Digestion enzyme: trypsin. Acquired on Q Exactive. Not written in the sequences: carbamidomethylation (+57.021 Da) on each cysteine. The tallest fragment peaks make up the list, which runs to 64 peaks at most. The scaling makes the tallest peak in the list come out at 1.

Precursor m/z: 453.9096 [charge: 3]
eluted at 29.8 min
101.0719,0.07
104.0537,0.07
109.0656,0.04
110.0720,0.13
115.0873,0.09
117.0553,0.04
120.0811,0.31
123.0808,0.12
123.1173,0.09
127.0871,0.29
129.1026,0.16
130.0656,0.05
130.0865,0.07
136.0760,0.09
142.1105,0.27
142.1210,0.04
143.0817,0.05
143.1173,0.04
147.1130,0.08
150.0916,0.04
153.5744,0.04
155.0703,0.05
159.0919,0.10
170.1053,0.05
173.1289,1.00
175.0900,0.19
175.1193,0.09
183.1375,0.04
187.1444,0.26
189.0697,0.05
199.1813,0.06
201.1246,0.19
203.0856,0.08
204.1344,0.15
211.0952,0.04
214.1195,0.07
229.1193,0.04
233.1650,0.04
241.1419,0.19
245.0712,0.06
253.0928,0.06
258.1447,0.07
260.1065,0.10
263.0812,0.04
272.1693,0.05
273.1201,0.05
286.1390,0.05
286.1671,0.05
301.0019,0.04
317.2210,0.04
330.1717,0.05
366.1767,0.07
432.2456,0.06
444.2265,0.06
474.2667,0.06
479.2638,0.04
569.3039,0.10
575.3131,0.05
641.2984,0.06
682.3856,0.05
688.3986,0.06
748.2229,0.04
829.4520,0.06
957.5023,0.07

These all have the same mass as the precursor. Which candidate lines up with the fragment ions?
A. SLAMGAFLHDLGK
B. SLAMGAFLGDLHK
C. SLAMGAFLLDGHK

It's A: SLAMGAFLHDLGK. For the b and y ions, the match counts are 10 for A, 7 for B and 7 for C.

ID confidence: near certain
Ions assigned:
147.1130: y1
204.1344: y2
317.2210: y3
432.2456: y4
569.3039: y5
682.3856: y6
829.4520: y7
957.5023: y9
479.2638: y9^2
201.1246: b2
129.1026: y1-18
130.0865: y1-17
173.1289: a2
260.1065: int(AMG)
286.1390: int(DLG)
366.1767: int(LHD)
104.0537: immonium M
110.0720: immonium H
120.0811: immonium F
Likely also present: AAAMVLIITGNVGK/3 at m/z 453.27, with b2 143.0817, b3 214.1195, b5 444.2265, y5 474.2667, y6 575.3131, y7 688.3986